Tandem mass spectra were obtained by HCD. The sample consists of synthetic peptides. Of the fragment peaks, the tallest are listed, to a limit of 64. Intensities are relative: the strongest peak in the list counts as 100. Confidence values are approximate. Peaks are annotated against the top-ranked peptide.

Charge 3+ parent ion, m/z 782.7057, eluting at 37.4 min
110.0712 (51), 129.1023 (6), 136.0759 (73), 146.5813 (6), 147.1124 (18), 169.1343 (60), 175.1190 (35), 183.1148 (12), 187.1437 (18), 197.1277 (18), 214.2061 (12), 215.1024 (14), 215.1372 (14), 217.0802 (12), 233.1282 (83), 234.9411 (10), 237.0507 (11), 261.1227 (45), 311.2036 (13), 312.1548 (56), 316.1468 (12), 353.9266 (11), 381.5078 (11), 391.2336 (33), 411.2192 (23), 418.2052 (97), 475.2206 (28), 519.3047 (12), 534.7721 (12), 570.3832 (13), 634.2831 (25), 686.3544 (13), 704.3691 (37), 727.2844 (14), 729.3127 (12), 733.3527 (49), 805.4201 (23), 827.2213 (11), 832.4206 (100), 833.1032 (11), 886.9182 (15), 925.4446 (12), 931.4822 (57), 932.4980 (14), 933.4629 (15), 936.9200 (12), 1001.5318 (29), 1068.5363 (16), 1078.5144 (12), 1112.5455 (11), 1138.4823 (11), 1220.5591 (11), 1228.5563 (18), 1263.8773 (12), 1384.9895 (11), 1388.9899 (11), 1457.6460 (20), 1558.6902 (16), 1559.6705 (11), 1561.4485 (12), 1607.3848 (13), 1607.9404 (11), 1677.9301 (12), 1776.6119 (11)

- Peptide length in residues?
  Length: 21 residues.

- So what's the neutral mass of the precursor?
  The calculation (m/z − 1.00728) × 3 returns 2345.095 Da.

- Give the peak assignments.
  110.0712 (imm. H); 136.0759 (imm. Y); 169.1343 (int. PV-28); 175.1190 (y1); 187.1437 (int. TI-28); 197.1277 (int. PV); 215.1024 (int. VD); 215.1372 (int. TI); 217.0802 (int. TD); 233.1282 (a2); 261.1227 (b2); 312.1548 (int. PVD); 418.2052 (y4); 475.2206 (b4); 534.7721 (y10^2); 634.2831 (y6); 729.3127 (y13^2); 733.3527 (y7); 832.4206 (y8); 886.9182 (y16^2); 931.4822 (y9); 1068.5363 (y10); 1228.5563 (y11); 1457.6460 (y13); 1558.6902 (y14)

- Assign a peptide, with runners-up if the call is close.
  YPVDVTITNDC[Carbamidomethyl]HVVVTDAGDR (0.99)

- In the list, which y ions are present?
  y1, y4, y6, y7, y8, y9, y10, y11, y13, y14 and y16.

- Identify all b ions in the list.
  b2 and b4.

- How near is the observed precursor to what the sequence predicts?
  The expected m/z is 782.7059, making the error -0.2 ppm.

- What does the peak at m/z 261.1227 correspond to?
  m/z: 261.1227 | Ion: b2 | Description: the first 2 residues (YP), charge 1+